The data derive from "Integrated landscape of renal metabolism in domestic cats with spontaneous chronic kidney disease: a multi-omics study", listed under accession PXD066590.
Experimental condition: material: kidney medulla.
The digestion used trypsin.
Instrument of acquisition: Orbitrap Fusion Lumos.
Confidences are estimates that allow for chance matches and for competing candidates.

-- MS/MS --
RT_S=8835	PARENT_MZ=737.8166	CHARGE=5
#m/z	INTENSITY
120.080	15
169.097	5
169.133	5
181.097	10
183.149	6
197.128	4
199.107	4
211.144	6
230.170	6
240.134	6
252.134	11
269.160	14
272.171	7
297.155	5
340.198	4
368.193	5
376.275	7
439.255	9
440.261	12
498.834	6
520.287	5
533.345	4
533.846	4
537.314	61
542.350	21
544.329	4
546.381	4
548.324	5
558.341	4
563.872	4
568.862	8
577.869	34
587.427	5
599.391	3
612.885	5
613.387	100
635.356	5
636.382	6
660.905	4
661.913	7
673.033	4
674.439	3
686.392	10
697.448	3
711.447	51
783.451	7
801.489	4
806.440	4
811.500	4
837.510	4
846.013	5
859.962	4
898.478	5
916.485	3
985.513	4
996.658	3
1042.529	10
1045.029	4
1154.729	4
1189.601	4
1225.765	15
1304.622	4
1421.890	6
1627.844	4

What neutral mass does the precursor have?
Applying (m/z − 1.00728) × 5 yields 3684.047 Da.

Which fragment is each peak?
y2 +PR 272.171
y4 +PA 440.261
y5 +P 537.314
y5++ 269.160
y6 +V 636.382
y7 +F 783.451
y8 +D 898.478
y9 +S 985.513
y10 +G 1042.529
y11 +F 1189.601
y12 +D 1304.622
y15 +PLL 1627.844
b1 +(+229.16)-K(+229.16) 587.427
b6 996.658
b6++ 498.834
b7++ +S 542.350
b8 +A 1154.729
b8++ 577.869
b9 +A 1225.765
b9++ 613.387
b10++ +P 661.913
b11 +V 1421.890
b11++ 711.447
b14++ +PTA 846.013
y5-NH3 520.287
b7-H2O++ 533.345
b8-H2O++ 568.862
b13-H2O++ 801.489
b14-NH3++ 837.510
internal PA 169.097
internal PV-CO 169.133
internal PT-H2O 181.097
internal PL-CO 183.149
internal PV 197.128
internal PT 199.107
internal PL 211.144
internal PAA 240.134
internal PAAG 297.155
internal PAAGA 368.193
internal PLLD 439.255
immonium F 120.080
tag ion 230.170
b7-H2O++ isotope 533.846

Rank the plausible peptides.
{"(+229.16)-K(+229.16)PAAGLSAAPVPTAPAAGAPLLDFGSDFVPPAPR": "99%"}